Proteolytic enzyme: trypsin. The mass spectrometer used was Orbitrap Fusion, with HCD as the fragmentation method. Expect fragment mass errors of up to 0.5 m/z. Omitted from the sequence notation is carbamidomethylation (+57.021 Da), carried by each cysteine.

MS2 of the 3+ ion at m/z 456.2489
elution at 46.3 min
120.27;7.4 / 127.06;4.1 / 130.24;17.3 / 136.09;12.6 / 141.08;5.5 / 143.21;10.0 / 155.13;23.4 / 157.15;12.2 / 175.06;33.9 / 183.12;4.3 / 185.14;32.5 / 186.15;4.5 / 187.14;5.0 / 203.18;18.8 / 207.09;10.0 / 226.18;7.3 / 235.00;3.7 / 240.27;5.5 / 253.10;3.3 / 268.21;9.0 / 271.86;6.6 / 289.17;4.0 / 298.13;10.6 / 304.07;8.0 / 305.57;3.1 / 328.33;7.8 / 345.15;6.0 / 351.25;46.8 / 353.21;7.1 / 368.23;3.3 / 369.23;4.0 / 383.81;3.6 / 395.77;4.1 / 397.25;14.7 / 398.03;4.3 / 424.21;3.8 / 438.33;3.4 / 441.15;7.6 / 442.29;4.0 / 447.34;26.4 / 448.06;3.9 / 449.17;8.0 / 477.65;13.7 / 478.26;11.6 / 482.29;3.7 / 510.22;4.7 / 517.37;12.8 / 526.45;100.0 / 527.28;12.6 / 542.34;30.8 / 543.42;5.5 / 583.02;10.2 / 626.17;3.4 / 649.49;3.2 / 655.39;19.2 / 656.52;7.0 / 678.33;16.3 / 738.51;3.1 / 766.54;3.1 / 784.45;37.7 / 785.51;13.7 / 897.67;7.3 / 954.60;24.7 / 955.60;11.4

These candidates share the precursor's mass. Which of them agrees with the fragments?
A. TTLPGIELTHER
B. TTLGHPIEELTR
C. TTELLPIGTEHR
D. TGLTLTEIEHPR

Option A. The number of matched b and y ions is 15 for A, 6 for B, 7 for C and 3 for D.

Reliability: 99%
Interpreted peaks: 157.15 [y1-H2O+], 175.06 [y1+], 185.14 [b2-H2O+], 203.18 [b2+], 304.07 [y2+], 328.33 [y5++], 351.25 [y9+++], 424.21 [y3-NH3+], 449.17 [y7++], 477.65 [y8++], 517.37 [y9-H2O++], 526.45 [y9++], 542.34 [y4+], 543.42 [y4+ isotope], 583.02 [y10++], 655.39 [y5+], 656.52 [y5+ isotope], 784.45 [y6+], 785.51 [y6+ isotope], 897.67 [y7+], 954.60 [y8+], 955.60 [y8+ isotope]